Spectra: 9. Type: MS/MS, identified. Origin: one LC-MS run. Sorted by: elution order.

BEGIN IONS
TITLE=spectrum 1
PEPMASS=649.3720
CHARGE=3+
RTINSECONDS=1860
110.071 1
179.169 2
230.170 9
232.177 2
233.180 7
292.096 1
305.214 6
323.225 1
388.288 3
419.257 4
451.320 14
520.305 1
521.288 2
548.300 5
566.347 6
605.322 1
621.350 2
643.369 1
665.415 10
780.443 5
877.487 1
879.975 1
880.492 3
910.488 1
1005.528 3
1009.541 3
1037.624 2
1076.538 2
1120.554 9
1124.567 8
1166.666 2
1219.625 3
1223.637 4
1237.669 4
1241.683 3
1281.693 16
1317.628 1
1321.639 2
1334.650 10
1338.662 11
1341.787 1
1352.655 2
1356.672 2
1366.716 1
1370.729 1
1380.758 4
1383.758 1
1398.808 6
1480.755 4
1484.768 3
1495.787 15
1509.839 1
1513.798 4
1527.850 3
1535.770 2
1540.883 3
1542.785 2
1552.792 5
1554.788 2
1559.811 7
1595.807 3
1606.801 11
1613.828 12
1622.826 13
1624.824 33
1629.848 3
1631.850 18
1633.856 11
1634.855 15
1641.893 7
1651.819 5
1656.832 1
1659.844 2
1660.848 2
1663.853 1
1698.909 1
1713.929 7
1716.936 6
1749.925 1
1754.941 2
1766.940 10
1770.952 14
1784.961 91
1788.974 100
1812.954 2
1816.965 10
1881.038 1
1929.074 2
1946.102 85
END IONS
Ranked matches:
- [+304.2071]-NEGK[+304.2071]EDVDK[+304.2071] (prob. 90%)
Order taken from the database: none
Marked peaks:
y(1)	451.320
y(2)	566.347
y(3)	665.415
y(4)	780.443
y(6)	1341.787
y(7)	1398.808
y(8)	1527.850
b(1)	419.257
b(2)	548.300
b(3)	605.322
b(4)	1037.624
b(5)	1166.666
b(6)	1281.693
b(7)	1380.758
b(8)	1495.787
y(8)-H2O	1509.839
a(2)	520.305
p-H2O^3	643.369
p	1946.102
tag ion	305.214

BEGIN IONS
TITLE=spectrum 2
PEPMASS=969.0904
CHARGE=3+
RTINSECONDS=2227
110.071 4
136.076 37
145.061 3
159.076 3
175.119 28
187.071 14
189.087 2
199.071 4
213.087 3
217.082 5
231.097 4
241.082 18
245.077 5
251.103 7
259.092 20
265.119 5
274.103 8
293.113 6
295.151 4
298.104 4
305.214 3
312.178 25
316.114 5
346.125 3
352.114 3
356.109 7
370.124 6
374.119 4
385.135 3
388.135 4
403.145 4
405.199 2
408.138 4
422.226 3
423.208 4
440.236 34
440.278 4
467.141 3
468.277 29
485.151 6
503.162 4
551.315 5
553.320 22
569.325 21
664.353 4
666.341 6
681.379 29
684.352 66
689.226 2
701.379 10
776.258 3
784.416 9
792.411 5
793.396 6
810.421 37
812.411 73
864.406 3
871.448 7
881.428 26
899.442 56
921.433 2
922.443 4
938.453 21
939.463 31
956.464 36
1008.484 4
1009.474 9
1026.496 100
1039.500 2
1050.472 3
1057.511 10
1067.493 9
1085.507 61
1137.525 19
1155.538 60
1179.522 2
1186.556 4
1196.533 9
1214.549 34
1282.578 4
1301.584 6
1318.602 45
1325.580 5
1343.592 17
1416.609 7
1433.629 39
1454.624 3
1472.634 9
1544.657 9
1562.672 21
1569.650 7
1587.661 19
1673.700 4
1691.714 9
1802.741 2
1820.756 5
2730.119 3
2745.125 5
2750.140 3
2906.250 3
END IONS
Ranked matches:
- [+304.2071]-YTDQSGEEEEDYESEEQIQHR (prob. 99%)
Order taken from the database: none
Marked peaks:
y(1)	175.119
y(2)	312.178
y(3)	440.236
y(4)	553.320
y(5)	681.379
y(6)	810.421
y(7)	939.463
y(8)	1026.496
y(9)	1155.538
y(10)	1318.602
y(11)	1433.629
y(12)	1562.672
y(13)	1691.714
y(14)	1820.756
b(1)	468.277
b(2)	569.325
b(3)	684.352
b(4)	812.411
b(5)	899.442
b(6)	956.464
b(7)	1085.507
b(8)	1214.549
b(9)	1343.592
b(10)	1472.634
b(11)	1587.661
y(2)-NH3	295.151
y(3)-H2O	422.226
y(3)-NH3	423.208
y(5)-NH3	664.353
y(6)-H2O	792.411
y(6)-NH3	793.396
y(7)-NH3	922.443
y(8)-H2O	1008.484
y(8)-NH3	1009.474
y(9)-H2O	1137.525
y(10)-NH3	1301.584
y(11)-NH3	1416.609
y(12)-H2O	1544.657
y(13)-H2O	1673.700
y(14)-H2O	1802.741
b(2)-H2O	551.315
b(3)-H2O	666.341
b(5)-H2O	881.428
b(6)-H2O	938.453
b(7)-H2O	1067.493
b(8)-H2O	1196.533
b(9)-H2O	1325.580
b(10)-H2O	1454.624
b(11)-H2O	1569.650
a(1)	440.278
a(4)	784.416
a(5)	871.448
a(7)	1057.511
a(8)	1186.556
internal SG	145.061
internal GE-CO	159.076
internal GE	187.071
internal TD-CO	189.087
internal TD-H2O	199.071
internal TD	217.082
internal EE-CO	231.097
internal EE-H2O	241.082
internal ED	245.077
internal EE	259.092
internal YE-CO	265.119
internal SGE	274.103
internal YE	293.113
internal GEE-H2O	298.104
internal GEE	316.114
internal ESE	346.125
internal EED-H2O	356.109
internal EEE-H2O	370.124
internal EED	374.119
internal EEE	388.135
internal SGEE	403.145
internal EDY	408.138
internal EEED	503.162
immonium H	110.071
immonium Y	136.076
tag ion	305.214

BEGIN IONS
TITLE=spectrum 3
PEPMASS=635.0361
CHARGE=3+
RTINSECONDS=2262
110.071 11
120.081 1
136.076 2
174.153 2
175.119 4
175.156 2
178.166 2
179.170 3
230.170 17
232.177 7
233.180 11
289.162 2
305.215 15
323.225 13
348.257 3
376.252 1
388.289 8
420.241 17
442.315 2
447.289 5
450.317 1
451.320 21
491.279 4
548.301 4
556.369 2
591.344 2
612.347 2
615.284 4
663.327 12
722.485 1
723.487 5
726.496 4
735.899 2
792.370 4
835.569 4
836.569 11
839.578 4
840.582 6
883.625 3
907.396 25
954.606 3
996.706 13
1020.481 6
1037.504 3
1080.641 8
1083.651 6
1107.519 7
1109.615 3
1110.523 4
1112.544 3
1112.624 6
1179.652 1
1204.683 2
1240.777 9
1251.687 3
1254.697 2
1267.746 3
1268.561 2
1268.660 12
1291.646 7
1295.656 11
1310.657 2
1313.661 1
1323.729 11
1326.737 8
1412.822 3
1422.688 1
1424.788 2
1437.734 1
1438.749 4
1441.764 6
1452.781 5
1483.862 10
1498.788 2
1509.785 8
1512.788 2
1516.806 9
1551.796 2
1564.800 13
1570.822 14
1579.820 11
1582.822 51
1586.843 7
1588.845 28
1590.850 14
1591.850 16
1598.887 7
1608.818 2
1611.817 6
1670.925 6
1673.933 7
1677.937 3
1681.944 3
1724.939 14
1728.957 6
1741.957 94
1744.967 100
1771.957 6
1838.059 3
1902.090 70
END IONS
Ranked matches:
- [+304.2071]-DAGDEDLK[+304.2071]K[+304.2071] (prob. 99%)
Order taken from the database: none
Marked peaks:
y(1)	451.320
y(2)	883.625
y(2)^2	442.315
y(3)	996.706
y(4)^2	556.369
y(5)	1240.777
y(7)	1412.822
y(8)	1483.862
b(1)	420.241
b(2)	491.279
b(3)	548.301
b(4)	663.327
b(5)	792.370
b(6)	907.396
b(7)	1020.481
b(8)	1452.781
a(8)	1424.788
tag ion	305.215

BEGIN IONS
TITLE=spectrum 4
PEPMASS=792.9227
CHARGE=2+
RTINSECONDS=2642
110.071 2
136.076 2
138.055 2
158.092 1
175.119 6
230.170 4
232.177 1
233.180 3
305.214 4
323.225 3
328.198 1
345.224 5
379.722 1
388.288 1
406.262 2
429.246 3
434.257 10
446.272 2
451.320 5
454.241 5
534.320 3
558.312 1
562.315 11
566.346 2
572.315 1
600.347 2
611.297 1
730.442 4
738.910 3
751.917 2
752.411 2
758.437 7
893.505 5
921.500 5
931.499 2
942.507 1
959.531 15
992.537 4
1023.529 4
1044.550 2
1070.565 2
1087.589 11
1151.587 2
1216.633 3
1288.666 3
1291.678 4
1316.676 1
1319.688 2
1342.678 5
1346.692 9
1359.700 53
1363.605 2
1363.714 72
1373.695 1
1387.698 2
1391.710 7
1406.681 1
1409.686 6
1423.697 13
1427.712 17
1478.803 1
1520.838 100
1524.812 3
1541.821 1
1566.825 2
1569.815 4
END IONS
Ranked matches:
- [+304.2071]-EQPVYAM[+15.9949]TGLR (prob. 90%)
Order taken from the database: P3-V4, G9-L10
Marked peaks:
y(1)	175.119
y(3)	345.224
y(4)	446.272
y(9)	1023.529
y(10)	1151.587
b(1)	434.257
b(2)	562.315
b(4)	758.437
b(5)	921.500
b(6)	992.537
y(1)-NH3	158.092
y(3)-NH3	328.198
y(4)-NH3	429.246
y(6)-CH4SO	600.347
y(9)-CH4SO	959.531
y(10)-CH4SO	1087.589
a(1)	406.262
a(2)	534.320
a(4)	730.442
a(5)	893.505
immonium Y	136.076
tag ion	305.214

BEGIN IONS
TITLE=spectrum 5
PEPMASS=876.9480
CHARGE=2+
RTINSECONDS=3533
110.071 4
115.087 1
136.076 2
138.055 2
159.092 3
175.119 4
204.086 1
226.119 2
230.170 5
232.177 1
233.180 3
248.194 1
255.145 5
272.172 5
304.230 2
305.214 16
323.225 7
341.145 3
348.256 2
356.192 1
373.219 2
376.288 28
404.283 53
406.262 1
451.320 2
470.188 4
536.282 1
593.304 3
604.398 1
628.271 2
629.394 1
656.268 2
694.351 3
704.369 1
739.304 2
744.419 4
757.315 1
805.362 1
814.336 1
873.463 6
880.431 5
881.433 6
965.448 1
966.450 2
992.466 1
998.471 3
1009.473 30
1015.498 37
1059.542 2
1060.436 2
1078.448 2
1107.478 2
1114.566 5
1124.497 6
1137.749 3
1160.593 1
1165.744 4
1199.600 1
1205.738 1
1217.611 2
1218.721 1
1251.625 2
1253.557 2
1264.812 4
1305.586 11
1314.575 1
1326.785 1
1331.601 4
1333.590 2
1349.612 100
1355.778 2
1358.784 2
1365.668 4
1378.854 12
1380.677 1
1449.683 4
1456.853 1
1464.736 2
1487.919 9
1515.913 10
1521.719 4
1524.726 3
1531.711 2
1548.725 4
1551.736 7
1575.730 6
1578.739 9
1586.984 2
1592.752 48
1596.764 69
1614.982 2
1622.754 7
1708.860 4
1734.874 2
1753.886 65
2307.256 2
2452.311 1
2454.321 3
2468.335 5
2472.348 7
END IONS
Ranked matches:
- [+304.2071]-VPQDEWTGYTPR (prob. 99%)
Order taken from the database: P2-Q3
Marked peaks:
y(1)	175.119
y(2)	272.172
y(3)	373.219
y(4)	536.282
y(5)	593.304
y(6)	694.351
y(7)	880.431
y(8)	1009.473
y(9)	1124.497
y(11)	1349.612
b(1)	404.283
b(3)	629.394
b(4)	744.419
b(5)	873.463
b(6)	1059.542
b(7)	1160.593
b(8)	1217.611
b(9)	1380.677
y(2)-NH3	255.145
y(3)-NH3	356.192
y(9)-NH3	1107.478
y(11)-H2O	1331.601
b(8)-H2O	1199.600
a(1)	376.288
internal PQD	341.145
internal PQDE	470.188
internal PQDEW	656.268
internal PQDEWT	757.315
immonium Y	136.076
immonium W	159.092
tag ion	305.214

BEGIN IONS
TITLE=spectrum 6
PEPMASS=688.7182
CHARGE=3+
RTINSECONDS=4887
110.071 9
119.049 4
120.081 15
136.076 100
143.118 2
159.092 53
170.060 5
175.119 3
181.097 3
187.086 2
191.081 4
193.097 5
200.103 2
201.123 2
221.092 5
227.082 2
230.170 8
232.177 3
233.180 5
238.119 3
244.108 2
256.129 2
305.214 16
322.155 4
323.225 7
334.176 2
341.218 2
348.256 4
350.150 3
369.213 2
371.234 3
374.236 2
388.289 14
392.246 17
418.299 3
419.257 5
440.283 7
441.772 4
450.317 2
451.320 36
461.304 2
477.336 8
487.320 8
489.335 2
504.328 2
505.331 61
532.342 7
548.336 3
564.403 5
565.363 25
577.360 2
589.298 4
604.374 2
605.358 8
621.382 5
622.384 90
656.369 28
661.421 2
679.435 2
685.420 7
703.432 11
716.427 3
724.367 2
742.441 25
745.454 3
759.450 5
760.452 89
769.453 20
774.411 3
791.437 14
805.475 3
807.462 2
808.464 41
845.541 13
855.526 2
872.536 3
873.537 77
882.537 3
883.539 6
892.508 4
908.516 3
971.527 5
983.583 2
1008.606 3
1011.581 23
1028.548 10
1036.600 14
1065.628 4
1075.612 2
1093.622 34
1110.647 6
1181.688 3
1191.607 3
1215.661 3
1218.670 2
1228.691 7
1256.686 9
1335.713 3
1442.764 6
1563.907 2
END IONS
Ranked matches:
- [+304.2071]-SIPTGLYGYWGNK[+304.2071] (prob. 99%)
Order taken from the database: P3-T4
Marked peaks:
y(1)	451.320
y(2)	565.363
y(3)	622.384
y(4)	808.464
y(5)	971.527
y(6)	1028.548
y(7)	1191.607
b(1)	392.246
b(2)	505.331
b(4)	703.432
b(5)	760.452
b(6)	873.537
b(7)	1036.600
b(8)	1093.622
b(9)	1256.686
b(10)	1442.764
y(2)-NH3	548.336
y(3)-H2O	604.374
y(3)-NH3	605.358
y(4)-NH3	791.437
b(2)-H2O	487.320
b(4)-H2O	685.420
b(5)-H2O	742.441
b(6)-H2O	855.526
b(8)-H2O	1075.612
a(2)	477.336
a(6)	845.541
a(7)	1008.606
a(8)	1065.628
a(9)	1228.691
internal YG-CO	193.097
internal YG	221.092
internal PTG-H2O	238.119
internal WG	244.108
internal PTG	256.129
internal YW-CO	322.155
internal GLY	334.176
internal YW	350.150
internal IPTG	369.213
internal PTGLYG	589.298
immonium Y	136.076
immonium W	159.092
tag ion	305.214

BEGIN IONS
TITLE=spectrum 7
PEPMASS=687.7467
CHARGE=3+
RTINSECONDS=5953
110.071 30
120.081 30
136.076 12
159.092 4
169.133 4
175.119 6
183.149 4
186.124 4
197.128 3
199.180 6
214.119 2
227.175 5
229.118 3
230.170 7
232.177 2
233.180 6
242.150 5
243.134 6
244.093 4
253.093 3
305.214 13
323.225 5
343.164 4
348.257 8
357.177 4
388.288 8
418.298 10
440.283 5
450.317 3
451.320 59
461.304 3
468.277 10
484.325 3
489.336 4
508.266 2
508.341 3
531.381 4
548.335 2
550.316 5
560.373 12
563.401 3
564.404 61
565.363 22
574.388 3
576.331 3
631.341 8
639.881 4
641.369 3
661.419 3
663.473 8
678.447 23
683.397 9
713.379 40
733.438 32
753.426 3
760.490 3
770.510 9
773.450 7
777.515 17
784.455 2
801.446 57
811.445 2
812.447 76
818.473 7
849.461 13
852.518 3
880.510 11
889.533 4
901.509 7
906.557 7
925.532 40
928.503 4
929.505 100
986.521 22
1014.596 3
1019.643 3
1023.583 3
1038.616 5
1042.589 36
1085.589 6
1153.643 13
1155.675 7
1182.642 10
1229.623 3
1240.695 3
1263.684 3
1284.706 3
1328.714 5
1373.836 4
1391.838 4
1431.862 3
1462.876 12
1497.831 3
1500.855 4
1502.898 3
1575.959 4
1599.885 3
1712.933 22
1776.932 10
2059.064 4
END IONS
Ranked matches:
- [+304.2071]-YYGLQILENVIK[+304.2071] (prob. 99%)
Order taken from the database: G3-L4
Marked peaks:
y(1)	451.320
y(2)	564.404
y(3)	663.473
y(4)	777.515
y(5)	906.557
y(6)	1019.643
b(1)	468.277
b(2)	631.341
b(4)	801.446
b(5)	929.505
b(6)	1042.589
b(7)	1155.675
b(8)	1284.706
b(10)	1497.831
y(4)-NH3	760.490
y(5)-NH3	889.533
a(1)	440.283
a(4)	773.450
a(5)	901.509
a(6)	1014.596
internal LEN	357.177
immonium Y	136.076
tag ion	305.214
Probably co-isolated: [+304.2071]-LLSDFPVHDLIFWR, charge 3, m/z 688.05; its peaks: y(1) 175.119, y(3) 508.266, b(2) 531.381, b(4) 733.438, y(6) 849.461, b(5) 880.510, y(7) 986.521, y(8) 1085.589, y(9) 1182.642, b(9) 1328.714

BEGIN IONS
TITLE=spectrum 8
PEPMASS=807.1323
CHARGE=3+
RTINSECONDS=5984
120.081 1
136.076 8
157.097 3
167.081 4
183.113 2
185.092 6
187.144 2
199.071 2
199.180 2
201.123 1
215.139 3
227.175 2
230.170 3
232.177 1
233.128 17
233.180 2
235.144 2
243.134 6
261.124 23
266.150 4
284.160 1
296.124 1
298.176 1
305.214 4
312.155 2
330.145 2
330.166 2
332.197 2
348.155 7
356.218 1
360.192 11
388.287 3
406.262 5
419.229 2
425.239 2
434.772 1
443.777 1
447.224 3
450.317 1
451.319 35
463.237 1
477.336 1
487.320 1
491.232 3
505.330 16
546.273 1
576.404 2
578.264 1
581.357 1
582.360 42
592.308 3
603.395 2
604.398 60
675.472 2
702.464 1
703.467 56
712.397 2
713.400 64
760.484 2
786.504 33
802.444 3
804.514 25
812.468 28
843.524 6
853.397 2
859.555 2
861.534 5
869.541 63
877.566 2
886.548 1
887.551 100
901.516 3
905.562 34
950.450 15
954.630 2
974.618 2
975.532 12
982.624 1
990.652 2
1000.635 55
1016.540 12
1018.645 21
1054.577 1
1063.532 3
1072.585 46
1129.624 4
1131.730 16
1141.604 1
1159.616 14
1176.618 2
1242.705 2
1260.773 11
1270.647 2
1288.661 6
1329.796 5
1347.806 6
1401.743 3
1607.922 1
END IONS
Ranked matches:
- [+304.2071]-TVVVTTILESPYVMMK[+304.2071] (prob. 99%)
Order taken from the database: none
Marked peaks:
y(1)	451.319
y(2)	582.360
y(3)	713.400
y(4)	812.468
y(5)	975.532
y(6)	1072.585
y(7)	1159.616
y(8)	1288.661
y(9)	1401.743
b(1)	406.262
b(2)	505.330
b(3)	604.398
b(4)	703.467
b(5)	804.514
b(6)	905.562
b(7)	1018.645
b(8)	1131.730
b(9)	1260.773
b(10)	1347.806
b(12)	1607.922
y(7)-H2O	1141.604
y(8)-H2O	1270.647
b(2)-H2O	487.320
b(5)-H2O	786.504
b(6)-H2O	887.551
b(7)-H2O	1000.635
b(10)-H2O	1329.796
a(2)	477.336
a(3)	576.404
a(4)	675.472
a(6)	877.566
a(7)	990.652
internal SP-CO	157.097
internal SP-H2O	167.081
internal VT-H2O	183.113
internal SP	185.092
internal TI-CO	187.144
internal IL-CO	199.180
internal VT	201.123
internal TI	215.139
internal IL	227.175
internal PY-CO	233.128
internal LE	243.134
internal PY	261.124
internal LES-H2O	312.155
internal SPY-H2O	330.145
internal LES	330.166
internal SPY	348.155
internal ILE	356.218
internal PYV	360.192
internal SPYV	447.224
internal PYVM	491.232
immonium Y	136.076
tag ion	305.214

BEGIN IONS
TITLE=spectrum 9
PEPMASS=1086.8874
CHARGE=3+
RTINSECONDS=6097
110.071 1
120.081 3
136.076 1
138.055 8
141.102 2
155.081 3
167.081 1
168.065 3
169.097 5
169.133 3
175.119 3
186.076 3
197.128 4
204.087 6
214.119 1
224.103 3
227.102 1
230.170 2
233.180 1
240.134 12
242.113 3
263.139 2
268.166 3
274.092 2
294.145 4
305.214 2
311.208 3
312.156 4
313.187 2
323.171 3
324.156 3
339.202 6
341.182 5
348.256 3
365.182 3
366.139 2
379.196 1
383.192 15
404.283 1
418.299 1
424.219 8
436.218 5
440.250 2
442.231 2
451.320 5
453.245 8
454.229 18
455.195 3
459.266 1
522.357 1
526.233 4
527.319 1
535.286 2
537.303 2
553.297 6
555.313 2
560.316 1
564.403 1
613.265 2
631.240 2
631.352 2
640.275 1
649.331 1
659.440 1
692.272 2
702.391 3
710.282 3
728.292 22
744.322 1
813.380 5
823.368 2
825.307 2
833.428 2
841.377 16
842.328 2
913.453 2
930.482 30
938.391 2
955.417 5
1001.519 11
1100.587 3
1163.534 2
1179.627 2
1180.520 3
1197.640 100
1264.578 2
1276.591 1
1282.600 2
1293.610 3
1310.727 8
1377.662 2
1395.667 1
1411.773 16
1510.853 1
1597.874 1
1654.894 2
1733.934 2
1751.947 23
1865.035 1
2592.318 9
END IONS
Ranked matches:
- [+42.0106]-ATPAAVNPPEMASDIPGSVTLPVAPMAATGQVR (prob. 99%)
Order taken from the database: A1-P3, P8-D14, G30-V32
Marked peaks:
y(1)	175.119
y(4)	459.266
y(5)	560.316
y(6)	631.352
y(7)	702.391
y(8)	833.428
y(9)	930.482
y(10)	1001.519
y(11)	1100.587
y(12)	1197.640
y(13)	1310.727
y(14)	1411.773
y(15)	1510.853
y(16)	1597.874
y(17)	1654.894
y(18)	1751.947
y(19)	1865.035
y(26)	2592.318
b(3)	312.156
b(4)	383.192
b(5)	454.229
b(6)	553.297
y(9)-NH3	913.453
y(12)-H2O	1179.627
y(18)-H2O	1733.934
b(3)-H2O	294.145
b(4)-H2O	365.182
b(5)-H2O	436.218
b(6)-H2O	535.286
b(7)-H2O	649.331
internal PA-CO	141.102
internal PG	155.081
internal PA	169.097
internal PV-CO	169.133
internal PV	197.128
internal VN	214.119
internal PGS-H2O	224.103
internal PE	227.102
internal PAA	240.134
internal PGS	242.113
internal IPG	268.166
internal PPE	324.156
internal PAAV	339.202
internal TPAA	341.182
internal PGSVT	442.231
internal PAAVN	453.245
internal PPEM	455.195
internal PPEMA	526.233
internal PGSVTL	555.313
internal PPEMAS	613.265
internal PEMASD	631.240

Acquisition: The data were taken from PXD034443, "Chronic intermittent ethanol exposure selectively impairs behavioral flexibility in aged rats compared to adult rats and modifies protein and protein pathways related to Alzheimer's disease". The sample comes from Rattus norvegicus. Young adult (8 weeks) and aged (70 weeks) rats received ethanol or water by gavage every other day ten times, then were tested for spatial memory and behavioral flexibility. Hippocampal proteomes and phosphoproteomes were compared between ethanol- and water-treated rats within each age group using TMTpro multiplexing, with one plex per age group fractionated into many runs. Experimental condition: material: hippocampus; time: aged (70 weeks old at start); tmt mix: ethanol gavage and water gavage rats; fraction: 19. The proteins were cleaved with trypsin. Spectrometer: Q Exactive HF.